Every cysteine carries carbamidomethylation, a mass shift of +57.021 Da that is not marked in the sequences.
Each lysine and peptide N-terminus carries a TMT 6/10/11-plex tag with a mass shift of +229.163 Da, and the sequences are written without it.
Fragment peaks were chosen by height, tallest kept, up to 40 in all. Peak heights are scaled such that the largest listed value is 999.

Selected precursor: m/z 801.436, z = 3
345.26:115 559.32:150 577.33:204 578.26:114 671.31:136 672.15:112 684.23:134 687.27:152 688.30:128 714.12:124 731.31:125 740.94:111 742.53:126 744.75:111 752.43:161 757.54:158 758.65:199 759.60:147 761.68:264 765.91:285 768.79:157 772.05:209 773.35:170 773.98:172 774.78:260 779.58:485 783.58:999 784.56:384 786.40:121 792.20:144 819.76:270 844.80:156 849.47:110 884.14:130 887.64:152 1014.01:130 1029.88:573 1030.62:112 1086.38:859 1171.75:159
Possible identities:
1. SEGDLILTLSQESLQDVLGR: fairly high
PTMs: only the fixed ones
Elemental formula: C100[13C]4H177N26[15N]O37
Calculated monoisotopic mass: 2401.2903 Da
Bond coverage: 8 of 19
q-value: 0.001
Species: Mus musculus
Neutral mass: 2401.286 Da
Residues whose order the peaks leave open: S1-L5, L7-L9, S10-E12, S13-L14, D16-V17, G19-R20
Peak assignments: [(345.26, "y3"), (559.32, "y5"), (687.27, "y6"), (887.64, "y8"), (779.58, "y14^2"), (731.31, "b5"), (1171.75, "b9"), (758.65, "b12^2"), (1029.88, "b17^2"), (1086.38, "b18^2"), (783.58, "y7-17"), (1030.62, "a8"), (784.56, "y7-17 iso1")]

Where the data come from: Biological source: Mus musculus. Recorded for this sample: strain: embryonic stem cells; material: cells; extract: CAPTURE2.0 biotin pull-down (biotinylated dCas9 with MIR-targeting sgRNAs). Enzyme used for proteolysis: trypsin. Mass spectrometer: Orbitrap Eclipse. Fragmentation method: CID. Fragment m/z values are accurate only to about 0.5.